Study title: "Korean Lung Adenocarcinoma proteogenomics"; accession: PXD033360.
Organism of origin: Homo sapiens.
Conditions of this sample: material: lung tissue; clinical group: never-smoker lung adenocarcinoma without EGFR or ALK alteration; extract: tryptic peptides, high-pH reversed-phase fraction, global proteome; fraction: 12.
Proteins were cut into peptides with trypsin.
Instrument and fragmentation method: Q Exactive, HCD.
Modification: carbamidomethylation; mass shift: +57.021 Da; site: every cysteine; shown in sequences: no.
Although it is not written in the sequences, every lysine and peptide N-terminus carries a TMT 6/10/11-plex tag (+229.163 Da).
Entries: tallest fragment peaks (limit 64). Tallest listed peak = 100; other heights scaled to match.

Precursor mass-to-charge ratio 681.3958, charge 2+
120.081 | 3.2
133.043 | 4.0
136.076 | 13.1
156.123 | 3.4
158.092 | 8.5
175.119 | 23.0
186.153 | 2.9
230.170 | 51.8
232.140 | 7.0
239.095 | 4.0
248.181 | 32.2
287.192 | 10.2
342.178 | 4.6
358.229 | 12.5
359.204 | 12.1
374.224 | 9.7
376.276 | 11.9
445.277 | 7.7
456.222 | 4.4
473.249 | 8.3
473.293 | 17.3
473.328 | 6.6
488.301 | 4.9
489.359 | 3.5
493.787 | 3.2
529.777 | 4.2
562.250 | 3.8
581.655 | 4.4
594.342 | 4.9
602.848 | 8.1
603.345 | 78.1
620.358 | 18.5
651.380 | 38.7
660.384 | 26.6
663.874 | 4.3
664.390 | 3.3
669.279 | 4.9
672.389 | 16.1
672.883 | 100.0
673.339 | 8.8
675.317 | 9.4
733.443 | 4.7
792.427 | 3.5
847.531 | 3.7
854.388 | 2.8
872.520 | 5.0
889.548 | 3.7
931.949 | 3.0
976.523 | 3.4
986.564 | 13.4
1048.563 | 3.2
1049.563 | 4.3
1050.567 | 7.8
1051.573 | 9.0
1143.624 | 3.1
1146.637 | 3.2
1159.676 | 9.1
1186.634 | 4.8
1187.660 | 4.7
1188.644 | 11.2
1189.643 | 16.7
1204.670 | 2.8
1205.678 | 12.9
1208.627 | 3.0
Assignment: GSVFLRNPSR - confident
PTMs: only the fixed ones | Theoretical neutral mass: 1360.7778 Da | Precursor mass error: -0.6 ppm | Bonds covered: 8 of 9 | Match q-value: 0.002 | Precursor neutral mass: 1360.777 Da
Assigned peaks: 120.081 -> immonium F, 158.092 -> y1-NH3, 175.119 -> y1, 230.170 -> intact tag, 287.192 -> b1, 342.178 -> y3-NH3, 359.204 -> y3, 374.224 -> b2, 445.277 -> b6 2+, 456.222 -> y4-NH3, 473.249 -> y4, 473.293 -> b3, 493.787 -> b7-NH3 2+, 594.342 -> b9 2+, 620.358 -> b4, 672.389 -> precursor-H2O 2+, 672.883 -> precursor-NH3 2+, 733.443 -> b5, 872.520 -> b6-NH3, 889.548 -> b6, 986.564 -> b7-NH3